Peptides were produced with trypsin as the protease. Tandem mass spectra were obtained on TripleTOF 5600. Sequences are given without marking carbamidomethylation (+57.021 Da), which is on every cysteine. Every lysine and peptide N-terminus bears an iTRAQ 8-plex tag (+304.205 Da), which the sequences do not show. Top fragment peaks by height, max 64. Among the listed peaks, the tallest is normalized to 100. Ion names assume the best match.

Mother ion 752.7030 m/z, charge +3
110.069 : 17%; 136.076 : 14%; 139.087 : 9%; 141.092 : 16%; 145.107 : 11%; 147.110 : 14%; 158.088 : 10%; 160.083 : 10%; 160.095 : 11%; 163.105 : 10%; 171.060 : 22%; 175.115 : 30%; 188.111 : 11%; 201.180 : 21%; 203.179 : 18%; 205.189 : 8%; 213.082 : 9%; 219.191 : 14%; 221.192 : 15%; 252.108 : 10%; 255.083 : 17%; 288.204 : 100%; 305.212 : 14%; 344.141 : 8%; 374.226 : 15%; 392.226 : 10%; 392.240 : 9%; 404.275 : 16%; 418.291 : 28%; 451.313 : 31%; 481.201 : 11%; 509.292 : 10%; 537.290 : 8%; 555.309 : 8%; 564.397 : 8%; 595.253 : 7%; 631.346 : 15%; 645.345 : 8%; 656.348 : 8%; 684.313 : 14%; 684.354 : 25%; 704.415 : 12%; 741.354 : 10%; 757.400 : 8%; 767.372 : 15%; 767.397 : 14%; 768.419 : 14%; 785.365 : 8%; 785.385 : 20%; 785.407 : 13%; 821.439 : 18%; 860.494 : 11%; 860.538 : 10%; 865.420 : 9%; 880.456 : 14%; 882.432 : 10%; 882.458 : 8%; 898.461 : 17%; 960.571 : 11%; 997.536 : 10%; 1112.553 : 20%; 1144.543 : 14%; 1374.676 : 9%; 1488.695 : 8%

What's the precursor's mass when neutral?
It comes to 2255.087 Da, via (m/z − 1.00728) × 3.

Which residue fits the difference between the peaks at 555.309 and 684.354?
The spacing comes out at 129.045. That corresponds to glutamate (E), residue mass 129.043.

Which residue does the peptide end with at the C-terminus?
R = arginine.

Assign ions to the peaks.
y2 +IR = 288.204, y5 +LDD = 631.346, y7 +NH = 882.432, y9 +FD = 1144.543, b1 +S = 392.240, b2 +Y = 555.309, b3 +E = 684.354, b4 +T = 785.407, b6 +LV = 997.536, b9 +DFD = 1374.676, b10 +N = 1488.695, y7-NH3 = 865.420, b2-H2O = 537.290, b4-H2O = 767.397, b5-H2O = 880.456, a3 = 656.348, a4 = 757.400, H immonium = 110.069, Y immonium = 136.076, whole tag = 305.212

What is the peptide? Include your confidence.
SYETLVDFDNHLDDIR
P(correct): 99%

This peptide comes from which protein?
ER membrane protein complex subunit 8 (Emc8, O70378), residues 176 to 191; the same sequence is also encoded elsewhere (other genes: 1).

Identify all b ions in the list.
b1, b2, b3, b4, b6, b9 and b10.

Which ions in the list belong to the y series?
y2, y5, y7 and y9.